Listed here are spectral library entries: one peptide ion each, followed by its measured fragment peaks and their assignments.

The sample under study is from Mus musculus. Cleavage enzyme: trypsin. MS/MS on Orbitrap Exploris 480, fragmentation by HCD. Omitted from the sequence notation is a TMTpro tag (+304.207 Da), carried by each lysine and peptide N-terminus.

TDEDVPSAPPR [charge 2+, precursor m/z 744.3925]
122.626 (Intensität 3)
136.077 (Intensität 4)
145.207 (Intensität 4)
158.594 (Intensität 3)
175.120 (Intensität 34) = y1
192.046 (Intensität 3)
195.653 (Intensität 4)
212.141 (Intensität 6)
216.385 (Intensität 4)
230.172 (Intensität 8)
248.196 (Intensität 4)
255.147 (Intensität 10) = y2-NH3
278.537 (Intensität 4)
305.216 (Intensität 5) = intact tag
309.195 (Intensität 7)
321.213 (Intensität 3)
346.196 (Intensität 4)
352.201 (Intensität 33) = y3-NH3
369.227 (Intensität 18) = y3
407.031 (Intensität 4)
451.324 (Intensität 8)
521.292 (Intensität 8) = b2
586.379 (Intensität 7)
601.390 (Intensität 17)
607.323 (Intensität 10) = y6-NH3
608.856 (Intensität 4)
624.351 (Intensität 22) = y6
682.375 (Intensität 16)
695.376 (Intensität 4)
696.401 (Intensität 4)
700.386 (Intensität 4)
712.946 (Intensität 4)
723.420 (Intensität 100) = y7
726.401 (Intensität 4)
735.386 (Intensität 7) = p-H2O++
765.364 (Intensität 34) = b4
836.438 (Intensität 4) = a5
838.447 (Intensität 6) = y8
864.433 (Intensität 18) = b5
967.491 (Intensität 23) = y9
1048.520 (Intensität 7) = b7
1082.518 (Intensität 6) = y10
1183.570 (Intensität 4)
1214.600 (Intensität 4)
1229.604 (Intensität 8)
1309.623 (Intensität 5)
1313.628 (Intensität 8)
1315.636 (Intensität 13)
1325.643 (Intensität 7)
1326.640 (Intensität 23)
1327.640 (Intensität 24)
1327.854 (Intensität 5)
1330.651 (Intensität 22)
1331.654 (Intensität 36)
1332.656 (Intensität 41)
1332.873 (Intensität 5)
1360.645 (Intensität 5)
1457.166 (Intensität 4)
How sure: very strong, 99%

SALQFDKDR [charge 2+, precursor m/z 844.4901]
138.056 (Intensität 7)
151.458 (Intensität 5)
155.833 (Intensität 5)
159.789 (Intensität 5)
159.806 (Intensität 5)
166.088 (Intensität 5)
175.120 (Intensität 20) = y1
177.509 (Intensität 5)
179.171 (Intensität 6)
190.067 (Intensität 5)
204.300 (Intensität 4)
204.738 (Intensität 4)
211.309 (Intensität 5)
227.780 (Intensität 5)
230.172 (Intensität 12)
233.182 (Intensität 13)
250.442 (Intensität 5)
250.716 (Intensität 5)
278.786 (Intensität 5)
305.217 (Intensität 15) = intact tag
348.259 (Intensität 7)
376.253 (Intensität 9)
378.395 (Intensität 5)
388.291 (Intensität 9)
447.329 (Intensität 11)
448.660 (Intensität 5)
463.287 (Intensität 6) = b2
548.374 (Intensität 7) = a3
576.373 (Intensität 11) = b3
603.293 (Intensität 8)
620.646 (Intensität 5)
639.732 (Intensität 5)
672.884 (Intensität 6)
722.454 (Intensität 36) = y3
749.904 (Intensität 6)
764.911 (Intensität 6)
780.945 (Intensität 9)
835.979 (Intensität 16) = p-NH3++
852.456 (Intensität 6)
966.266 (Intensität 6)
966.529 (Intensität 13) = b6
984.550 (Intensität 6) = y5
1050.497 (Intensität 6)
1112.615 (Intensität 8) = y6
1164.028 (Intensität 6)
1296.730 (Intensität 8) = y8
1353.724 (Intensität 15)
1355.727 (Intensität 6)
1370.759 (Intensität 5)
1394.548 (Intensität 5)
1400.742 (Intensität 5)
1455.803 (Intensität 9)
1508.830 (Intensität 9)
1509.820 (Intensität 20)
1513.867 (Intensität 6) = b8
1525.846 (Intensität 25)
1526.841 (Intensität 72)
1527.838 (Intensität 100)
1532.861 (Intensität 10)
1555.842 (Intensität 6)
1556.840 (Intensität 7)
How sure: very strong, 98%

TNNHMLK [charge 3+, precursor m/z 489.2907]
120.082 (Intensität 7)
136.077 (Intensität 3)
175.120 (Intensität 2)
190.062 (Intensität 2)
193.110 (Intensität 4)
207.089 (Intensität 2)
217.139 (Intensität 2)
224.116 (Intensität 3) = internal NH-CO
230.172 (Intensität 3)
232.179 (Intensität 3)
233.182 (Intensität 6)
239.935 (Intensität 2)
246.135 (Intensität 7)
252.111 (Intensität 2) = internal NH
257.945 (Intensität 6)
269.109 (Intensität 4) = internal HM
280.692 (Intensität 2)
290.187 (Intensität 2)
305.216 (Intensität 7) = intact tag
345.209 (Intensität 3)
350.927 (Intensität 5)
354.694 (Intensität 2)
355.186 (Intensität 2)
359.207 (Intensität 2)
363.208 (Intensität 2)
363.699 (Intensität 24)
372.213 (Intensität 29)
376.254 (Intensität 5)
377.696 (Intensität 8) = b4-NH3++
386.211 (Intensität 21) = b4++
388.291 (Intensität 4)
406.265 (Intensität 6) = b1
416.229 (Intensität 2)
416.758 (Intensität 2) = y4++
429.913 (Intensität 9)
437.734 (Intensität 2)
451.323 (Intensität 38) = y1
451.732 (Intensität 3) = b5++
520.309 (Intensität 22) = b2
523.323 (Intensität 2)
537.336 (Intensität 3)
564.409 (Intensität 44) = y2
580.347 (Intensität 10)
582.280 (Intensität 2)
589.332 (Intensität 3)
606.358 (Intensität 17) = a3
617.328 (Intensität 4) = b3-NH3
633.351 (Intensität 2)
634.353 (Intensität 100) = b3
644.351 (Intensität 2)
652.862 (Intensität 2)
653.363 (Intensität 3)
666.320 (Intensität 2)
695.450 (Intensität 23) = y3
743.419 (Intensität 3) = a4
754.387 (Intensität 4) = b4-NH3
771.413 (Intensität 9) = b4
832.512 (Intensität 2) = y4
902.455 (Intensität 2) = b5
903.457 (Intensität 2) = b5 M+1
1126.552 (Intensität 2)
1129.566 (Intensität 2)
1143.578 (Intensität 5)
1145.582 (Intensität 3)
How sure: very strong, 99%

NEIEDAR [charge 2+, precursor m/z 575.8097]
120.082 (Intensität 2)
136.077 (Intensität 4)
147.077 (Intensität 3)
158.094 (Intensität 8) = y1-NH3
175.120 (Intensität 28) = y1
187.109 (Intensität 2)
197.093 (Intensität 2)
197.105 (Intensität 2)
200.141 (Intensität 3)
215.095 (Intensität 2)
227.104 (Intensität 2)
229.016 (Intensität 2)
229.131 (Intensität 5) = y2-NH3
230.172 (Intensität 7)
232.179 (Intensität 2)
233.182 (Intensität 3)
243.089 (Intensität 6)
245.079 (Intensität 2) = internal ED
246.158 (Intensität 100) = y2
262.142 (Intensität 3)
288.205 (Intensität 11)
305.216 (Intensität 5) = intact tag
320.163 (Intensität 2)
322.243 (Intensität 2)
326.148 (Intensität 2)
344.159 (Intensität 2) = y3-NH3
361.186 (Intensität 7) = y3
388.290 (Intensität 5)
419.261 (Intensität 7) = b1
451.324 (Intensität 9)
455.806 (Intensität 2)
456.113 (Intensität 2)
469.804 (Intensität 4)
480.141 (Intensität 2)
520.309 (Intensität 3) = a2
523.319 (Intensität 3)
544.271 (Intensität 2)
548.304 (Intensität 16) = b2
548.376 (Intensität 6)
558.274 (Intensität 6)
558.293 (Intensität 5)
582.209 (Intensität 3)
603.313 (Intensität 5) = y5
661.389 (Intensität 8) = b3
732.358 (Intensität 2) = y6
772.370 (Intensität 2)
776.467 (Intensität 2)
777.461 (Intensität 5)
790.433 (Intensität 5) = b4
905.461 (Intensität 17) = b5
921.445 (Intensität 4)
972.447 (Intensität 4)
973.588 (Intensität 2)
976.461 (Intensität 5)
978.466 (Intensität 5)
988.474 (Intensität 4)
989.474 (Intensität 19)
989.624 (Intensität 2)
990.475 (Intensität 21)
990.609 (Intensität 8)
991.608 (Intensität 10)
993.484 (Intensität 23)
995.490 (Intensität 31)
1023.487 (Intensität 2)
How sure: very strong, 99%

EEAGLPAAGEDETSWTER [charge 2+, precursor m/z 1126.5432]
159.093 (Intensität 7) = W immonium
175.120 (Intensität 35) = y1
230.172 (Intensität 26)
233.182 (Intensität 8)
255.147 (Intensität 18)
272.174 (Intensität 17)
305.216 (Intensität 14) = intact tag
406.265 (Intensität 15) = a1
434.260 (Intensität 51) = b1
535.308 (Intensität 18) = a2
563.304 (Intensität 32) = b2
606.346 (Intensität 7) = a3
613.353 (Intensität 15)
634.341 (Intensität 24) = b3
664.352 (Intensität 10)
678.325 (Intensität 7) = y5
691.363 (Intensität 67) = b4
776.453 (Intensität 35) = a5
779.373 (Intensität 17) = y6
785.439 (Intensität 43)
786.442 (Intensität 52) = b5-H2O
804.448 (Intensität 66) = b5
908.419 (Intensität 60) = y7
972.540 (Intensität 8) = b7
973.541 (Intensität 9) = b7 M+1
1023.445 (Intensität 14) = y8
1037.466 (Intensität 8)
1059.540 (Intensität 9)
1094.487 (Intensität 9)
1105.033 (Intensität 9)
1118.043 (Intensität 21)
1194.563 (Intensität 9)
1209.511 (Intensität 10) = y10
1210.513 (Intensität 14) = y10 M+1
1214.626 (Intensität 8)
1215.630 (Intensität 15)
1216.631 (Intensität 18)
1280.548 (Intensität 8) = y11
1281.551 (Intensität 13) = y11 M+1
1343.671 (Intensität 11)
1344.674 (Intensität 25) = b11
1345.675 (Intensität 38) = b11 M+1
1431.627 (Intensität 7)
1432.620 (Intensität 8)
1448.639 (Intensität 51) = y13
1449.642 (Intensität 100)
1459.703 (Intensität 7)
1460.704 (Intensität 11)
1562.725 (Intensität 8)
1589.751 (Intensität 9)
1618.747 (Intensität 10) = y15
1619.748 (Intensität 24)
1689.784 (Intensität 7) = y16
1690.786 (Intensität 26)
1718.785 (Intensität 7)
1818.831 (Intensität 9) = y17
1819.835 (Intensität 35)
2023.919 (Intensität 12)
2074.929 (Intensität 8)
2077.938 (Intensität 8)
2078.941 (Intensität 15)
2090.950 (Intensität 8)
2091.948 (Intensität 35)
2095.960 (Intensität 51)
How sure: very strong, 99%